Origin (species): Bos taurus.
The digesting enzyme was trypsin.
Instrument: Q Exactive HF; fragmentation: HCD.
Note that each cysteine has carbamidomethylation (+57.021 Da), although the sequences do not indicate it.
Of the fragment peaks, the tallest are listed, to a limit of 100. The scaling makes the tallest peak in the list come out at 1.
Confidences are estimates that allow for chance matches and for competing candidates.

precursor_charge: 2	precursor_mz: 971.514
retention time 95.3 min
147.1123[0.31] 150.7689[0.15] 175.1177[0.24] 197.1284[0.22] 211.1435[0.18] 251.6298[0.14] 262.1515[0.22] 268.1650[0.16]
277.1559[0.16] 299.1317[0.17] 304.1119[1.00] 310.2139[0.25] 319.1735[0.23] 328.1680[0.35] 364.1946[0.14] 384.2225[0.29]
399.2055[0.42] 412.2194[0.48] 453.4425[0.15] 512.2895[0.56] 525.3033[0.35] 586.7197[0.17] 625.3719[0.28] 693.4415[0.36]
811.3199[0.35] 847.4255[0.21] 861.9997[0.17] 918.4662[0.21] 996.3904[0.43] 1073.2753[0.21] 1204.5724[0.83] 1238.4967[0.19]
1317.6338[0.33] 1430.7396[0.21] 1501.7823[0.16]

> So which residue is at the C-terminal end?
Residue: arginine (R).

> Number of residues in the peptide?
The peptide is 18 residues long.

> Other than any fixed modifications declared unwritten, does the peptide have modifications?
No, nothing to report.

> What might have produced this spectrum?
IPVMALIGNDAGWTQISR
How sure: very strong, 99%

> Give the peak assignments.
y1 +R = 175.1177; y2 +S = 262.1515; y7 = 847.4255; y8 +A = 918.4662; y11 +GND = 1204.5724; y12 +I = 1317.6338; y13 +L = 1430.7396; y14 +A = 1501.7823; b2 +IP = 211.1435; b3 +V = 310.2139; b5 +MA = 512.2895; b6 +L = 625.3719; int(PVM) = 328.1680; int(PVMA) = 399.2055
Probably mixed in: SPNIIFADADLDYAVEQAHQGVFFNQGQCCTAGSR [z=4] - b3 = 299.1317; y3 = 319.1735; b4 = 412.2194; b5 = 525.3033; y7 = 811.3199; y9 = 996.3904; y11 = 1238.4967